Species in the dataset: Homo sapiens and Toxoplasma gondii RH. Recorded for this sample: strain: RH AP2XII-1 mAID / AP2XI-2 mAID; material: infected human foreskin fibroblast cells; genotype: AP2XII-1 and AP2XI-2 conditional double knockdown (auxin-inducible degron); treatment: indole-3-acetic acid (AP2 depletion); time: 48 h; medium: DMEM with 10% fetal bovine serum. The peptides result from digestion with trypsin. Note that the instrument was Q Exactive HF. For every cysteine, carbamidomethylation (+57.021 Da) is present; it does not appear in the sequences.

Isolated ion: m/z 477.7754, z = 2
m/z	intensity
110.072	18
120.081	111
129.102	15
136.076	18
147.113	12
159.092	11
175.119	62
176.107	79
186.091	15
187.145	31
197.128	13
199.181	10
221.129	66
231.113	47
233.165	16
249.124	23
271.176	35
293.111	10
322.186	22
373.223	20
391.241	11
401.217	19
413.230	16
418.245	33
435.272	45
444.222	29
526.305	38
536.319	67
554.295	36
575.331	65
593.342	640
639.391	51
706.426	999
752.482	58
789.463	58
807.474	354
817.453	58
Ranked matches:
- FTLGTFLR [99%]
Modified residues: none; Chemical formula: C46H71N11O11; Theoretical neutral mass: 953.5335 Da; Mass error: +2.9 ppm; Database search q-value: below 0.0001; Observed mass: 953.536 Da
Marked peaks: 120.081 = immonium F, 175.119 = y1, 221.129 = a2, 231.113 = b2-H2O, 249.124 = b2, 271.176 = y2-NH3, 401.217 = b4-H2O, 418.245 = y3-NH3, 435.272 = y3, 536.319 = y4, 575.331 = y5-H2O, 593.342 = y5, 706.426 = y6, 789.463 = y7-H2O, 807.474 = y7